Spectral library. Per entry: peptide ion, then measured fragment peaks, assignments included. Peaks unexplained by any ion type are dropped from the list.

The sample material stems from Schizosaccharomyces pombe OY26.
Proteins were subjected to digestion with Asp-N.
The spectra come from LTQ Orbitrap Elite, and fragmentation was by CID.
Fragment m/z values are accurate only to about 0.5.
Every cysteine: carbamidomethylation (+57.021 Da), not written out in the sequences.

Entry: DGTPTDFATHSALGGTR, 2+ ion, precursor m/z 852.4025
390.1	6	y4
503.2	6	y5
574.3	8	y6
661.4	30	y7
662.4	11	y7 M+1
716.1	100	y14^2
795.1	44	y16^2
798.4	32	y8
799.3	12	y8 M+1
881.4	7	y9-18
899.4	28	y9
900.4	13	y9 M+1
952.5	6	y10-18
970.4	31	y10
971.5	12	y10 M+1
1043.4	5	b10
1117.6	24	y11
1118.5	8	y11 M+1
1232.5	10	y12
1233.4	4	y12 M+1
1430.6	7	y14
1431.7	4	y14 M+1
Posterior probability: 99%